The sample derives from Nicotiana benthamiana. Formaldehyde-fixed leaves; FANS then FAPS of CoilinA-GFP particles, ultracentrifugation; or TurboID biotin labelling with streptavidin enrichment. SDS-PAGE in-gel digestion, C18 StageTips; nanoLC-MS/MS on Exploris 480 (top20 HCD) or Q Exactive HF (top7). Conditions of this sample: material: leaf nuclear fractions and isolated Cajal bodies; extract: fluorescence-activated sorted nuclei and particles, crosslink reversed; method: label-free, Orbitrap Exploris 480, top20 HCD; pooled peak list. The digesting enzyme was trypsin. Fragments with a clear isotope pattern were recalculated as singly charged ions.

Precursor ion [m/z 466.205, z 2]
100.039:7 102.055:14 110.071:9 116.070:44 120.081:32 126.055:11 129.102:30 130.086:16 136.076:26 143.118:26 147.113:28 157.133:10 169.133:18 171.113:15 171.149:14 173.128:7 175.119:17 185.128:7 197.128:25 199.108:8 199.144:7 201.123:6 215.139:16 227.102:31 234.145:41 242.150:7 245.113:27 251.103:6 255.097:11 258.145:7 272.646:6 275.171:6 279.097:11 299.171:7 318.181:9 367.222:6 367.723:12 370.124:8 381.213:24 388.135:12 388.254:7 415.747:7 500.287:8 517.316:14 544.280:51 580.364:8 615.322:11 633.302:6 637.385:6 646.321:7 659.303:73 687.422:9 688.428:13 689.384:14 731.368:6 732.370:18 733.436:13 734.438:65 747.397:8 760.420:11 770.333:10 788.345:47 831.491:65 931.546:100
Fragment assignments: {"y1": 147.113, "y2": 234.145, "y3": 381.213, "y4": 544.280, "y5": 659.303, "y6": 788.345, "b3": 388.135, "y1-18": 129.102, "y1-17": 130.086, "y6-18": 770.333, "b2-18": 255.097, "b3-18": 370.124, "a1": 116.070, "a2": 245.113, "immonium E": 102.055, "immonium F": 120.081, "immonium Y": 136.076}
Best hit: (ac)-TEDYFSK (85%)
PTMs: acetylation on the N-terminus; Formula: C42H58N8O16; Theoretical neutral mass: 930.3971 Da; Cleavages seen: 6 of 6; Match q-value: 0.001; Precursor neutral mass: 930.395 Da; Residues whose order the peaks leave open: none